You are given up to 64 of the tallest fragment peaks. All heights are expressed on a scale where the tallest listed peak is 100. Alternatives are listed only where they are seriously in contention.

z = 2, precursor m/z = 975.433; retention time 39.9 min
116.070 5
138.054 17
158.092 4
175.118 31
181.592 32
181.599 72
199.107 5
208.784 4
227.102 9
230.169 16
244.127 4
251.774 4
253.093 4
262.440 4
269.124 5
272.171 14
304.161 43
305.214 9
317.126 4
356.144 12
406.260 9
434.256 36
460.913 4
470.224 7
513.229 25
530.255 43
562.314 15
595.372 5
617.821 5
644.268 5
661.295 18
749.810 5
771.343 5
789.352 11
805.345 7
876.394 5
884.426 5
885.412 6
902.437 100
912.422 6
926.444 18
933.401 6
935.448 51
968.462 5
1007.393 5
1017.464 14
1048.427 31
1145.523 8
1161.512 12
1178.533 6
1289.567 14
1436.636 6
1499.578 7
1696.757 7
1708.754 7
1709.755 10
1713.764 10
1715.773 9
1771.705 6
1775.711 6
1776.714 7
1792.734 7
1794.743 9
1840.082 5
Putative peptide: [TMTpro]-EQY[Phospho]QDLQMPEER
Confidence: secure, 99%
Could also be: none in contention
Chemical formula: C73[13C]7H126N19[15N]2O31PS
Calculated monoisotopic mass: 1948.8562 Da
Share of listed intensity explained: 58%
Species: Mus musculus
Observed mass: 1948.851 Da
Order taken from the database: P9-E10
Fragment matches: y(1) +R 175.118, y(2) +E 304.161, y(4) +PE 530.255, y(5) +M 661.295, y(6) +Q 789.352, y(7) +L 902.437, y(8) +D 1017.464, y(9) +Q 1145.523, b(1) +[TMTpro]-E 434.256, b(2) +Q 562.314, b(3) +Y[Phospho] 805.345, b(4) +Q 933.401, b(5) +D 1048.427, b(6) +L 1161.512, b(7) +Q 1289.567, y(1)-NH3 158.092, y(4)-NH3 513.229, y(5)-NH3 644.268, y(6)-H2O 771.343, y(7)-H2O 884.426, y(7)-NH3 885.412, y(11)-NH3 1499.578, y(11)-H2O++ 749.810, a(1) 406.260, p-H3PO4++ 926.444, internal PE-CO 199.107, internal PE 227.102, internal PEE 356.144, whole tag 305.214

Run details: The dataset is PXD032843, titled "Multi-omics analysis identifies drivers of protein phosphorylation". Sample species: Mus musculus. Experimental condition: strain: Collaborative Cross strains (mixed in multiplex); material: heart; treatment: fasted 6 hours; extract: Fe-NTA phosphopeptide enrichment; multiplexed samples: male and female mice of 58 Collaborative Cross strains plus pooled reference. The peptides result from digestion with trypsin. Dissociation method: HCD.